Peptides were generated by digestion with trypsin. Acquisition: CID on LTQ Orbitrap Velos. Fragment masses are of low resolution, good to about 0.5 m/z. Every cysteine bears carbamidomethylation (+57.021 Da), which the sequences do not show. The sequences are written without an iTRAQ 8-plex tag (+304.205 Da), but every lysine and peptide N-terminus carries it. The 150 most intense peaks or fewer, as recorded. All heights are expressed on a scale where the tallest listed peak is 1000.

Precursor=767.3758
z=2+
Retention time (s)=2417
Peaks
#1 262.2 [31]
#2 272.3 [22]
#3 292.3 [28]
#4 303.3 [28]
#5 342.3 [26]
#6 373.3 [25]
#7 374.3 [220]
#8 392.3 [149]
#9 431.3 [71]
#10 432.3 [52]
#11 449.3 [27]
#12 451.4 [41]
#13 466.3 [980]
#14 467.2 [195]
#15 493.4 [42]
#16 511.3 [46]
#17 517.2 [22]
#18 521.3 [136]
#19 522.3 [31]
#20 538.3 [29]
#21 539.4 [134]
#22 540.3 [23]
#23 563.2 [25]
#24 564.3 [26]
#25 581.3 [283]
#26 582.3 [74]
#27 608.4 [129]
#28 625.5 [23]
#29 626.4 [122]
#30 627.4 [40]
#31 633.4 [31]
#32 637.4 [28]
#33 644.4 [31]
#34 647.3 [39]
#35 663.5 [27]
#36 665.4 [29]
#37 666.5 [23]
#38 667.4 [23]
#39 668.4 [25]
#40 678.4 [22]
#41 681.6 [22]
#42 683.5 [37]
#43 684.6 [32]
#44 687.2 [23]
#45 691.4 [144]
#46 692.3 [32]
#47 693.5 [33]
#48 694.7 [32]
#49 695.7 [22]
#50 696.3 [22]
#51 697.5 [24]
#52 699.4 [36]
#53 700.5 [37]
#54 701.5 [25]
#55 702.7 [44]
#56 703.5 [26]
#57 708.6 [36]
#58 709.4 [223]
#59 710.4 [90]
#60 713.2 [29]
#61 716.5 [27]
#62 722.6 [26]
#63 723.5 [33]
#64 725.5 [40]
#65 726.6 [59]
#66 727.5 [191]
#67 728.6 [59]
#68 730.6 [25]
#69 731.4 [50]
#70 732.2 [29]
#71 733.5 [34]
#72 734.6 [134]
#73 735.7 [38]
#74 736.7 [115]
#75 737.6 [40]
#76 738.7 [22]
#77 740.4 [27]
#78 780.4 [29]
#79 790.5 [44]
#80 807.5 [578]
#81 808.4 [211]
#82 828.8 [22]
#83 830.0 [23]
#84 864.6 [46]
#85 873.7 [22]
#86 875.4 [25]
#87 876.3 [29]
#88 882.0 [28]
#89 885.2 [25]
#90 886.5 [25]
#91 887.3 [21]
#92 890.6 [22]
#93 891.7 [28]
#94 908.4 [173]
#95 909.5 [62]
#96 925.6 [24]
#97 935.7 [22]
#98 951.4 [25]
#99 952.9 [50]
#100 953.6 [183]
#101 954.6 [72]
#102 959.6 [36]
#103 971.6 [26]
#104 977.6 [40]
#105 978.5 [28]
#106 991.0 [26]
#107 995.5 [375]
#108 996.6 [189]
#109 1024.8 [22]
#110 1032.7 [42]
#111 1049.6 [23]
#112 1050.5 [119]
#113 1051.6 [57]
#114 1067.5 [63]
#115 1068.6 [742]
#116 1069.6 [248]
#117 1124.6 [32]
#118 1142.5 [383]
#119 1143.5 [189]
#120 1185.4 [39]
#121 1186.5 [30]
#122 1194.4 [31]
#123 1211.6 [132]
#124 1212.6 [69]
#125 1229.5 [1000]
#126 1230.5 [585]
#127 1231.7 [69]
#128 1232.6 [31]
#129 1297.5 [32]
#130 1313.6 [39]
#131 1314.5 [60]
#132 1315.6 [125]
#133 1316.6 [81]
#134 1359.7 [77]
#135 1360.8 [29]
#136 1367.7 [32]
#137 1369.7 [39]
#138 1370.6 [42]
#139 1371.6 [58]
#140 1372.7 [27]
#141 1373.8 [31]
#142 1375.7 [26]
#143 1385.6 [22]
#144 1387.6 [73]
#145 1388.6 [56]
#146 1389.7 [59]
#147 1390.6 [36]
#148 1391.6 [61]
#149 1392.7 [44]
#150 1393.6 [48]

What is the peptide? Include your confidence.
SFSTPEDYQR - 99%

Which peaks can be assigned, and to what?
392.3,b1
449.3,y3-17
466.3,y3
467.2,y3+i
521.3,b2-18
522.3,b2-18+i
539.4,b2
540.3,b2+i
564.3,y4-17
581.3,y4
582.3,y4+i
608.4,b3-18
626.4,b3
627.4,b3+i
699.4,a4
709.4,b4-18
710.4,y5
727.5,b4
728.6,b4+i
807.5,y6
808.4,y6+i
908.4,y7
909.5,y7+i
953.6,b6
954.6,b6+i
995.5,y8
996.6,y8+i
1050.5,b7-18
1051.6,b7-18+i
1068.6,b7
1069.6,b7+i
1142.5,y9
1143.5,y9+i
1359.7,b9
1360.8,b9+i

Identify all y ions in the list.
y3, y4, y5, y6, y7, y8 and y9.

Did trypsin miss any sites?
No site was missed.

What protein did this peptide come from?
RNA binding motif protein 7 (Rbm7, A0A8I6ACC7, Rattus norvegicus), residues 215 to 224.

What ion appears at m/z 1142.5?
m/z 1142.5 is y9: the last 9 residues (FSTPEDYQR), charge 1+.